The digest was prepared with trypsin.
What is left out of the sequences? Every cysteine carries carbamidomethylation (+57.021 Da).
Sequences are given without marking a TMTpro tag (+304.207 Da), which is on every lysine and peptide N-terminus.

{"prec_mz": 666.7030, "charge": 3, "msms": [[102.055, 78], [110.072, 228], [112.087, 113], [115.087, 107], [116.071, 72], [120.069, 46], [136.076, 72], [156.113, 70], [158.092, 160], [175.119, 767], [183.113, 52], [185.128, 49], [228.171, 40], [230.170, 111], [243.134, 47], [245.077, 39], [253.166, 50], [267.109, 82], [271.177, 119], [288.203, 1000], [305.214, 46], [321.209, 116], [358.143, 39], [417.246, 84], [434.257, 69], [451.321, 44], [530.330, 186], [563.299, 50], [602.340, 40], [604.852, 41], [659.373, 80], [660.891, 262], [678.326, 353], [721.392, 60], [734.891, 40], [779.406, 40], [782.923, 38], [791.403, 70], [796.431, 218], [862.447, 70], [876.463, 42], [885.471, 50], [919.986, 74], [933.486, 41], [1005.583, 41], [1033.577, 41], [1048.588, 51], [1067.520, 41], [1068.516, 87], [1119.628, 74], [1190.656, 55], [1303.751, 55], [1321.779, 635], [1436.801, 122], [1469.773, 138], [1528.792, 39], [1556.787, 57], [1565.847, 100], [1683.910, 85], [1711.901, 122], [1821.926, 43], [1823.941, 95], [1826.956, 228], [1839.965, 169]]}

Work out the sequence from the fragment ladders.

Taking the precursor at m/z 666.7030 with its charge of 3+, we get a neutral mass of 1997.087 Da.

y ions: C-terminus first, starting mass water plus a proton (19.018):
y1 175.119: +156.101 = R
y2 288.203: +113.084 = L/I
y3 417.246: +129.043 = E
y4 530.330: +113.084 = L/I
y5 659.373: +129.043 = E
y6 796.431: +137.058 = H
From the last y ion to the whole peptide (MH+): 1201.66 = an unread stretch

We read the b series from the N-terminus, starting from a proton (1.007):
b1 434.257: +433.250 = E with the terminal +304.21
b2 563.299: +129.042 = E
b3 678.326: +115.027 = D
b4 791.403: +113.077 = L/I
b5 862.447: +71.044 = A
b6 933.486: +71.039 = A

Given the precursor mass, the b ion at 933.486 and the y ion at 796.431 break bonds that are 269.18 apart: maybe L/I + R; order not shown

That gives EEDLAA[269.18]HELELR; these steps do not settle the rest. Any L could be I.

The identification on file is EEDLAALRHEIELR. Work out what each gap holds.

Gap 269.18 -> LR (269.185)
The peptide's calculated mass is 1997.087 Da.

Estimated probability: 99%
Ions assigned:
y2: 288.203
y1: 175.119
b3: 678.326
y11 2+: 660.891
imm. H: 110.072
y6: 796.431
y4: 530.330
y1-NH3: 158.092
y2-NH3: 271.177
imm. R-NH3: 112.087
y3: 417.246
internal-HE: 267.109
y5: 659.373
imm. E: 102.055
y9-NH3: 1119.628
b4: 791.403
b5: 862.447
b1: 434.257
y11-NH3: 1303.751
y10-NH3: 1190.656
y8-NH3: 1048.588
b2: 563.299
internal-LA: 185.128
internal-EI: 243.134
whole tag: 305.214
b6: 933.486
b10 2+: 734.891
y6-NH3: 779.406
internal-ED: 245.077
y13 2+: 782.923